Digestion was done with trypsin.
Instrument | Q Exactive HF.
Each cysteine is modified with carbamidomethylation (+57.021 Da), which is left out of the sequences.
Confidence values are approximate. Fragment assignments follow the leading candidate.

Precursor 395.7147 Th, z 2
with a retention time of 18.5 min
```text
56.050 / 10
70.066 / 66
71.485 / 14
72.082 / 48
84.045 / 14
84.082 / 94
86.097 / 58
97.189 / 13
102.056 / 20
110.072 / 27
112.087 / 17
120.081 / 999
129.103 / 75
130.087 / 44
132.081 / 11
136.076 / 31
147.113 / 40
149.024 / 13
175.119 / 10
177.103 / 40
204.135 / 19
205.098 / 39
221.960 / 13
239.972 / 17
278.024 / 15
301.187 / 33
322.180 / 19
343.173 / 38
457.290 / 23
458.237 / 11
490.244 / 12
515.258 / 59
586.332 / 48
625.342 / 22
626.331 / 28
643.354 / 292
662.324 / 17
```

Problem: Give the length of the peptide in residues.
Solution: 7 amino acid residues.

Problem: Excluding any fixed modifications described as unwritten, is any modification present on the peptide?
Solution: No modifications to list.

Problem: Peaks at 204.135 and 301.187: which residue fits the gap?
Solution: Taking the difference yields 97.052, in agreement with proline (P), residue mass 97.053.

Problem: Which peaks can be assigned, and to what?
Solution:
imm P	70.07
imm E-H2O	84.05
imm K-NH3	84.08
imm E	102.06
imm R-NH3	112.09
imm F	120.08
y1-H2O	129.10
y1-NH3	130.09
y1	147.11
a2	177.10
y2	204.14
b2	205.10
y3	301.19
y6(2+)	322.18
internal GER	343.17
y4	457.29
b4	490.24
y5	586.33
y6-H2O	625.34
y6-NH3	626.33
y6	643.35

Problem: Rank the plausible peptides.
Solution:
* FGERPGK	secure